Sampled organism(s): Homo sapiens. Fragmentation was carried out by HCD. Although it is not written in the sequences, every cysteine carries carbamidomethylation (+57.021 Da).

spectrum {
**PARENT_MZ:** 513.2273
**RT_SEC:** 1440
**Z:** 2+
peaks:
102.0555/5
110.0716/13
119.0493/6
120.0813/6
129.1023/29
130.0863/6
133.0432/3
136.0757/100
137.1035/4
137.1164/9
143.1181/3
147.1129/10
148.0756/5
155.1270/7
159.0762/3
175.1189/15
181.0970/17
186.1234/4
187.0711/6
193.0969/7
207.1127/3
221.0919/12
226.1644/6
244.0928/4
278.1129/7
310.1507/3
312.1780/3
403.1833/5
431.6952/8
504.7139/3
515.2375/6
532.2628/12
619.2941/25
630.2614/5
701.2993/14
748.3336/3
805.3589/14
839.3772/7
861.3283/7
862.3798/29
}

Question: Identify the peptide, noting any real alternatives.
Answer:
  YGGESGYHR 0.99

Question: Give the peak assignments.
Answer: 102.0555 [Imm-E]; 110.0716 [Imm-H]; 136.0757 [Imm-Y]; 159.0762 [internal GE-CO]; 175.1189 [y1]; 187.0711 [internal GE]; 193.0969 [a2]; 221.0919 [b2]; 244.0928 [internal GGE]; 278.1129 [b3]; 310.1507 [y5++]; 312.1780 [y2]; 403.1833 [y7++]; 431.6952 [y8++]; 504.7139 [prec-NH3++]; 515.2375 [y4-NH3]; 532.2628 [y4]; 619.2941 [y5]; 748.3336 [y6]; 805.3589 [y7]; 862.3798 [y8]

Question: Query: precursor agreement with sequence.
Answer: Expected m/z 513.2254; deviation +3.7 ppm.

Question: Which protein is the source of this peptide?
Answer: Choline transporter-like protein 2 (SLC44A2, Q8IWA5), residues 432 to 440.

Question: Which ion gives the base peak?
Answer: The ion Imm-Y gives the peak at m/z 136.0757; it corresponds to the immonium ion of tyrosine.